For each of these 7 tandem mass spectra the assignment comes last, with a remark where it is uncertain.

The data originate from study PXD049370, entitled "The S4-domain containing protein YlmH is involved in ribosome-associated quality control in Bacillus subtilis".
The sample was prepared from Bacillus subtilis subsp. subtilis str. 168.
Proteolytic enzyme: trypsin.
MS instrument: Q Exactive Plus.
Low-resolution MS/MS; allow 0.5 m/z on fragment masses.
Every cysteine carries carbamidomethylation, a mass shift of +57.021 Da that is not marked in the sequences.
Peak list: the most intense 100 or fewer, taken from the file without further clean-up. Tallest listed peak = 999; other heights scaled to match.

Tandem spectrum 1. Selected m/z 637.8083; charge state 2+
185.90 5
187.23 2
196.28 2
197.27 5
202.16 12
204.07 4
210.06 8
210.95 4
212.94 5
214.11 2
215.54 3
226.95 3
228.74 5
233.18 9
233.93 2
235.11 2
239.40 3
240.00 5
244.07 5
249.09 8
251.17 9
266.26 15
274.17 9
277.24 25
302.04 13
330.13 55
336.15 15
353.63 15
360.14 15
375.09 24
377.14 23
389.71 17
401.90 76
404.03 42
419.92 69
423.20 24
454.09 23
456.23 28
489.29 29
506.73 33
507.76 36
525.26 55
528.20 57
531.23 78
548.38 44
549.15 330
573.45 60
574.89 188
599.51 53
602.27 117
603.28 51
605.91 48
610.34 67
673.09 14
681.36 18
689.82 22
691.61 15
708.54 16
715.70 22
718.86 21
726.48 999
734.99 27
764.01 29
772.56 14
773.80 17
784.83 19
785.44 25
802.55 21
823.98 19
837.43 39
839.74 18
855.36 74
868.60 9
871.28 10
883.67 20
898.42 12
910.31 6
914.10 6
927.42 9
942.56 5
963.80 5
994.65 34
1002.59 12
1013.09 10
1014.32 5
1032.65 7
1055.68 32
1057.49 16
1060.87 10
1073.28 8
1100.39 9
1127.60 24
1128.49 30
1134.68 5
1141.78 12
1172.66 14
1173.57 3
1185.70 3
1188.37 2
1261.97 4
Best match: unidentified
Observed mass: 1273.602 Da

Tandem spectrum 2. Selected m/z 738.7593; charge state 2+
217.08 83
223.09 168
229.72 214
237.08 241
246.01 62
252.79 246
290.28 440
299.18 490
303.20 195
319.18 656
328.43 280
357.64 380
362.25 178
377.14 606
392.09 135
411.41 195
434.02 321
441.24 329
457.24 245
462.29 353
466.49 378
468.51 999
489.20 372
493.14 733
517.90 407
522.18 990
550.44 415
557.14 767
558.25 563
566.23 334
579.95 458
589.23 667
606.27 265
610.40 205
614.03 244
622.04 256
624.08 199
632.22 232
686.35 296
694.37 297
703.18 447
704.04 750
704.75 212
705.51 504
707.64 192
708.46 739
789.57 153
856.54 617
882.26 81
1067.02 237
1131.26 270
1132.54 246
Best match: unassigned
Observed mass: 1475.504 Da

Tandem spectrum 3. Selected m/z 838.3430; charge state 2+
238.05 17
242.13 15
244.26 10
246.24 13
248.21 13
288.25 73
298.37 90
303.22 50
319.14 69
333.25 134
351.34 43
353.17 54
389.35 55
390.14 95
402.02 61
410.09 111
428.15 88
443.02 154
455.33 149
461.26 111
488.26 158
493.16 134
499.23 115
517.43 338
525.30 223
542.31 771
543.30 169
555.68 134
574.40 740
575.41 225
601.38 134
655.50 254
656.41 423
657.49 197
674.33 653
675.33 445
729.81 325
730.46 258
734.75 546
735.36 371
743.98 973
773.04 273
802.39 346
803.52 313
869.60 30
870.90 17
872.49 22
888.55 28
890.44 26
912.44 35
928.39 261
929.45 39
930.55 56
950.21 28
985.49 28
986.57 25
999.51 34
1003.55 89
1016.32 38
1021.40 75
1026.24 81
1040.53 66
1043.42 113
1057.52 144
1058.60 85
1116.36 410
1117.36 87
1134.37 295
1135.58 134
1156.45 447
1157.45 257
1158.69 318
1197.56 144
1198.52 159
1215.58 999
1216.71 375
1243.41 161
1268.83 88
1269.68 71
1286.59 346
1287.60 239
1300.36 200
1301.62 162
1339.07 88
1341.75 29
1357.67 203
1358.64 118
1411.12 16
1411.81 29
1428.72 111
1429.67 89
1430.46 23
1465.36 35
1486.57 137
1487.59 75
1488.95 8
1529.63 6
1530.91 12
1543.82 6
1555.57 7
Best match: unknown
Observed mass: 1674.671 Da

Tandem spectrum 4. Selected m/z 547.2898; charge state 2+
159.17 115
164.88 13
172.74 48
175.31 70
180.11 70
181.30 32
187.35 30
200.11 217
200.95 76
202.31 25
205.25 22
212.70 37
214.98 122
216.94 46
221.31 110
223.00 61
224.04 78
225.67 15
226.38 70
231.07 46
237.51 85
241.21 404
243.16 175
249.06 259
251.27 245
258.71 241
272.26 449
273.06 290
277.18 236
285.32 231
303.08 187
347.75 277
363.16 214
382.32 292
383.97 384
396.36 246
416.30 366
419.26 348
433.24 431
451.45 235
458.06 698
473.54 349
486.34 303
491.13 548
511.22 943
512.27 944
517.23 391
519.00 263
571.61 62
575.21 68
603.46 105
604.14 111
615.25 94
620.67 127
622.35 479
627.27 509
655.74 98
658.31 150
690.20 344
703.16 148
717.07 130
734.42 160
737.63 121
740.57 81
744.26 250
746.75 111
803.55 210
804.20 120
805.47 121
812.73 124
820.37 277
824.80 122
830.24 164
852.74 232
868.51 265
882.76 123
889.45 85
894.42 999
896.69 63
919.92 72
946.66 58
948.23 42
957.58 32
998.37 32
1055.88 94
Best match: not identified
Observed mass: 1092.565 Da

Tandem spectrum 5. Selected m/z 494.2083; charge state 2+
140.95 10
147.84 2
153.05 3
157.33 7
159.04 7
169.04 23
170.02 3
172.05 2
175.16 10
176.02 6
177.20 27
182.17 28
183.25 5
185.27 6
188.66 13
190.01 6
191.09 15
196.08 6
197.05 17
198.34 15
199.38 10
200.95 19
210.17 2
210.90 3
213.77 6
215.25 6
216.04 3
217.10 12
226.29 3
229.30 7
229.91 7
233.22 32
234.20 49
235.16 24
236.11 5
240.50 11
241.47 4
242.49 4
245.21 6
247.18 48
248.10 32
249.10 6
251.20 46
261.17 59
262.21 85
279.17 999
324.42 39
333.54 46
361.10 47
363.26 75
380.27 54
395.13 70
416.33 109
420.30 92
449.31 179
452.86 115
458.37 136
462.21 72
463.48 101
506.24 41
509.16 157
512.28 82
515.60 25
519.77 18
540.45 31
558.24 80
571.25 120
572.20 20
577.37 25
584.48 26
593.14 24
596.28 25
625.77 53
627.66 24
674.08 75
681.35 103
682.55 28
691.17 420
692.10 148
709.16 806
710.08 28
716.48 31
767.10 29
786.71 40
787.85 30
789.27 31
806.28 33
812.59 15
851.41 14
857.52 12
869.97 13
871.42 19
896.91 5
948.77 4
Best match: unidentified
Observed mass: 986.402 Da

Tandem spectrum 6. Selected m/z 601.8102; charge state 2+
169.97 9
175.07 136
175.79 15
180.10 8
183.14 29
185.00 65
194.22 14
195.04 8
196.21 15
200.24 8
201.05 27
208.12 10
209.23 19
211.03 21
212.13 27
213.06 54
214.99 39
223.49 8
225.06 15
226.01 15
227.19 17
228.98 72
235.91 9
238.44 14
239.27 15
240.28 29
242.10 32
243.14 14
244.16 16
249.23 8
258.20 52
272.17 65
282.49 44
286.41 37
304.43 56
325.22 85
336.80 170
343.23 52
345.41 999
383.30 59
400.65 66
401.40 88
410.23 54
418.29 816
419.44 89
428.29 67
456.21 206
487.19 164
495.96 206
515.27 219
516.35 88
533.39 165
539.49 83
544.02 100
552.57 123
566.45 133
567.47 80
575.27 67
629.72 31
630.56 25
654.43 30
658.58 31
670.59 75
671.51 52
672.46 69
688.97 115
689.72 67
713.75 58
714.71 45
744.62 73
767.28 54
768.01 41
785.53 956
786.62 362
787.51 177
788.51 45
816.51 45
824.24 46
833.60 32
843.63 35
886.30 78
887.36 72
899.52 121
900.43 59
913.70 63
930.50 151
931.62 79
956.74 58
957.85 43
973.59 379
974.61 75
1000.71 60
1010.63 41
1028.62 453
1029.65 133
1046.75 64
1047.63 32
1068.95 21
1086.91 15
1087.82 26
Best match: VLSVDRDNER, 95%
PTMs: none; Calculated mass: 1201.6051 Da; Precursor mass error: +0.6 ppm; Bond coverage: 7 of 9; Observed mass: 1201.606 Da; Residues the ladder does not order: S3-D5
Explained peaks: y1 (175.07); y3 (418.29); y4 (533.39); y5 2+ (345.41); y8 2+ (495.96); y9 2+ (552.57); b6 (670.59); b7 (785.53); b8 (899.52); b9 (1028.62); y4-H2O (515.27); y5-NH3 (672.46); b9-H2O (1010.63); y3 isotope (419.44); y4-H2O isotope (516.35); b7 isotope (786.62); b8 isotope (900.43); b9 isotope (1029.65)

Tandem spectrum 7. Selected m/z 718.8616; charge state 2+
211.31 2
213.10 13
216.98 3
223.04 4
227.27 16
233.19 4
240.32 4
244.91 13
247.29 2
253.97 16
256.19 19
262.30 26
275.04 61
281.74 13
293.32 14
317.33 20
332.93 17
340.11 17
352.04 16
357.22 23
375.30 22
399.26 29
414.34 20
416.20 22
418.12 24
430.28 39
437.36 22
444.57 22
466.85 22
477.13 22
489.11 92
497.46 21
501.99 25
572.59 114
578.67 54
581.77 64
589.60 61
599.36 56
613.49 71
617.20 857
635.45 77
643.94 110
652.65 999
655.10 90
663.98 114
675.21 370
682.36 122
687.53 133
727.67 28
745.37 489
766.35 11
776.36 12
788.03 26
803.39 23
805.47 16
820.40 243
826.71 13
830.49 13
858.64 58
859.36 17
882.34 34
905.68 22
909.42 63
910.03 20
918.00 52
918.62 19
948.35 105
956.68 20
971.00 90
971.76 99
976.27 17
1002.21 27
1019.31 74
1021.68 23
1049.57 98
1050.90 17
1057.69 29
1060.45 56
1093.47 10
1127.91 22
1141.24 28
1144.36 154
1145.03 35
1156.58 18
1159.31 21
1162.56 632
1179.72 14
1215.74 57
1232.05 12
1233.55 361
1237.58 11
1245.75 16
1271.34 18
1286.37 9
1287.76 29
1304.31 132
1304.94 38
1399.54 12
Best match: unidentified
Observed mass: 1435.709 Da